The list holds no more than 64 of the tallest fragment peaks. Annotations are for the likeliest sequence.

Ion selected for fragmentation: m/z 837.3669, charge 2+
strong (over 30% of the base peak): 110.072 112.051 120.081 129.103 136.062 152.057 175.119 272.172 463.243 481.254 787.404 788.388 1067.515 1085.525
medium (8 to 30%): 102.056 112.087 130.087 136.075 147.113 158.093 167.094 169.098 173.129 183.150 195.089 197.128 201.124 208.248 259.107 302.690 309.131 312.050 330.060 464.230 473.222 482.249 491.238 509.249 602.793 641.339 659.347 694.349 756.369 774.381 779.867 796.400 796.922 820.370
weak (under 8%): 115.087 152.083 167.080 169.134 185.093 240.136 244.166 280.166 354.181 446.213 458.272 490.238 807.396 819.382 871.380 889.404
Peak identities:
175.119  y1
458.272  y4
659.347  y6
774.381  y7
889.404  y8
1085.525  y10
158.093  y1-NH3
641.339  y6-H2O
756.369  y7-H2O
1067.515  y10-H2O
602.793  y11-H2O 2+
354.181  b4-H3PO4
491.238  b5-H3PO4
788.388  p-H3PO4 2+
309.131  int NGH
110.072  imm. H
112.087  imm. R-NH3
Peptide call: S[+79.9663]INGHPVDDNSPVSR - likely, 70%; alternatively SINGHPVDDNS[+79.9663]PVSR - long shot, 25%
The peaks do not settle the modification site.
Protein match: GATA type zinc finger protein asd-4 (asd-4, Q9HEV5) | Neutral mass: 1672.719 Da

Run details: The sample derives from Neurospora crassa. Recorded for this sample: strain: FGSC 2489; genotype: wild type; medium: Vogel's salts, pre-grown on 2% sucrose; treatment: D-glucose; dose: 2 mM; time: 2 minute; extract: IMAC phosphopeptide enrichment. Digestion was done with trypsin. Instrument = Q Exactive.